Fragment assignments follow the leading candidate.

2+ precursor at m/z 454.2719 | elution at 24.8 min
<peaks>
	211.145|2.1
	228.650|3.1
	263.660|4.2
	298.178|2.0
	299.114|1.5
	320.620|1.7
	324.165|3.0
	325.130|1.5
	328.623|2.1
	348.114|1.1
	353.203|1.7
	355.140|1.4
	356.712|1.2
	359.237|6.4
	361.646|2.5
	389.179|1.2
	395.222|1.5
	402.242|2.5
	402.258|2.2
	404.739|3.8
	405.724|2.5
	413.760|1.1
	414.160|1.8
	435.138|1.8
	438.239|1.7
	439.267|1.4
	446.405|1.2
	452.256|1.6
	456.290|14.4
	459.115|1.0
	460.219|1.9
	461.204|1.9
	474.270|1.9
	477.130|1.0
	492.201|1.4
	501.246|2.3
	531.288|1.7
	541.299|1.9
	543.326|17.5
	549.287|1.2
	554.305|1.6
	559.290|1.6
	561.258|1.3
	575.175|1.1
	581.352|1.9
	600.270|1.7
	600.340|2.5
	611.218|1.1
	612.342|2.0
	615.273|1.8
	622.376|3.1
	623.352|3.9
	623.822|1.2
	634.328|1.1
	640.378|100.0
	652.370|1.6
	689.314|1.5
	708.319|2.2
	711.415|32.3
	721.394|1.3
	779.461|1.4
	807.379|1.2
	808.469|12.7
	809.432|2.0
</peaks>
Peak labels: 359.237 is y(3) | 456.290 is y(4) | 228.650 is y(4)^2+ | 543.326 is y(5) | 640.378 is y(6) | 711.415 is y(7) | 808.469 is y(8) | 404.739 is y(8)^2+ | 439.267 is y(4)-NH3 | 623.352 is y(6)-NH3 | 531.288 is b(6)-H2O | 211.145 is int(PL) | 298.178 is int(SPL)
Assignment: VPAPSPLAR [0.99]
Chemical formula: C41H70N12O11 | Matched intensity: 69% | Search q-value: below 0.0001 | Source protein: DNA 3'-5' helicase (addA, A0A0H3CCR6) | Protein positions: 971-979 | Protein's organism: Caulobacter vibrioides | Measured neutral mass: 906.529 Da | Residues whose order the peaks leave open: L7-R9

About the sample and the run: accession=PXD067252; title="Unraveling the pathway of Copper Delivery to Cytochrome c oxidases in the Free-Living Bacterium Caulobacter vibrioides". In terms of species, the sample is from Caulobacter vibrioides NA1000. Protein digestion was performed with trypsin. MS instrument: timsTOF Pro.